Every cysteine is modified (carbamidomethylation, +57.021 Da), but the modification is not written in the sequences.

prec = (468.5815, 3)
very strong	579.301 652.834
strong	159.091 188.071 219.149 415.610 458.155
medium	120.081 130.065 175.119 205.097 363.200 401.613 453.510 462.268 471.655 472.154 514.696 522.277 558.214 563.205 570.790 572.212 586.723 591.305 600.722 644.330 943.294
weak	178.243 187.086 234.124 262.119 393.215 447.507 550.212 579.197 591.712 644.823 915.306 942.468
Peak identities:
m/z 175.12: y1 +R
m/z 363.20: y3 +ST
m/z 462.27: y4 +V
m/z 522.28: y9++
m/z 579.30: y10++ +N
m/z 652.83: y11++ +F
m/z 942.47: b8
m/z 570.79: y10-NH3++
m/z 219.15: a2
m/z 234.12: int FN-CO
m/z 262.12: int FN
m/z 120.08: imm(F)
Interpretation: VFNFLGLEVSTR with a sodium ion in place of a proton (+21.982 Da) (unlocalised)
ID confidence: 0.90
Observed mass: 1402.723 Da

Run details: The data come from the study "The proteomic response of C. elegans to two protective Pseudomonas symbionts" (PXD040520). The sample under study is from Caenorhabditis elegans. Experimental condition: material: whole body; genotype: wild type; treatment: Escherichia coli OP50 (control); time: 12 h post L4 (young adult); medium: peptone-free medium plates. Cleavage enzyme: trypsin. The instrument was Orbitrap Fusion Lumos, and the fragmentation method was HCD.